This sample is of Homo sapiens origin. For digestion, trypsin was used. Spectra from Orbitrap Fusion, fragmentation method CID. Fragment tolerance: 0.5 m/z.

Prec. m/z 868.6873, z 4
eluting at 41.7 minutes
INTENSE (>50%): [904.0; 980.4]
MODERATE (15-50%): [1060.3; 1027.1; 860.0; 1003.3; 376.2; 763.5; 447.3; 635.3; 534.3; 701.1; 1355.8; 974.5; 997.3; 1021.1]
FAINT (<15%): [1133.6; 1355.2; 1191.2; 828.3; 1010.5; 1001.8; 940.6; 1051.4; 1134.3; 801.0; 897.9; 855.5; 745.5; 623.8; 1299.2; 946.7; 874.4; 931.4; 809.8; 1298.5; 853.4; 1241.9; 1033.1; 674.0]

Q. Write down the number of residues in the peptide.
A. 27 residues in total.

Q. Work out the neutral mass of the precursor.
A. Mass (neutral) 3470.720 Da, computed as (m/z − 1.00728) × 4.

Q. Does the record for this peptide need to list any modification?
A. Yes, the following: a TMT 6/10/11-plex tag on the N-terminus, carbamidomethylation on C6 and a TMT 6/10/11-plex tag on K27.

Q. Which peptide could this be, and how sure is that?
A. (+229.16)-GDVVHC(+57.02)WYTGTLQDGTVFDTNIQTSAK(+229.16) [firm]

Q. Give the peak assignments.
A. 376.2 = y1, 447.3 = y2, 534.3 = y3, 623.8 = b8++, 635.3 = y4, 763.5 = y5, 809.8 = b12++, 874.4 = b13++, 931.4 = b14++, 1010.5 = b16++, 1060.3 = b17++, 1133.6 = b18++, 1191.2 = b19++, 1241.9 = b20++, 1298.5 = b21++, 1355.2 = b22++

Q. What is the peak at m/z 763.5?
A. m/z 763.5 corresponds to y5, i.e. the last 5 residues (QTSAK), charge 1+.

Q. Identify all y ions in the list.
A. y1, y2, y3, y4 and y5.